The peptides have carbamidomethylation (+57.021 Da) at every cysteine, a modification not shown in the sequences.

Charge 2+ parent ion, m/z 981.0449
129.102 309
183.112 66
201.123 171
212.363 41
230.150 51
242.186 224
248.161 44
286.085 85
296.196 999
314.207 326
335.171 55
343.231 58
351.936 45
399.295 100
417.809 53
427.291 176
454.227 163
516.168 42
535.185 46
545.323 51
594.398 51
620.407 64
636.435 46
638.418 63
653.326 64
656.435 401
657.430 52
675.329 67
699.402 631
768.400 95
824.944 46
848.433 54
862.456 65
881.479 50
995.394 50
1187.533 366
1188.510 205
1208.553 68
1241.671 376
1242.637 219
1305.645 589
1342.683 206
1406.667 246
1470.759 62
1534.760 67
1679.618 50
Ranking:
  VTIIKTPAQM(ox)YPGPTVTK (0.90)
Mods: oxidation on M10; Chemical formula: C89H149N21O26S; Explained intensity: 60%; Bonds covered: 8 of 17; Protein match: IQ domain-containing protein N (IQCN, Q9H0B3); Protein positions: 372-389; Order not shown by the fragments: V1-T2, K5-T6, P7-M10, P12-G13, P14-V16, T17-K18
Peak assignments:
y2: 248.161
y5: 545.323
y7: 699.402
y8: 862.456
y12: 1305.645
y12 2+: 653.326
b2: 201.123
b3: 314.207
b4: 427.291
b6: 656.435
y1-H2O: 129.102
y2-H2O: 230.150
b2-H2O: 183.112
b3-H2O: 296.196
b6-H2O: 638.418
a4: 399.295
internal-IK: 242.186
internal-IKT: 343.231

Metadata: Sampled organism(s): Homo sapiens. Experimental condition: material: ejaculated spermatozoa. Enzyme used for proteolysis: trypsin. Fragmentation used: HCD.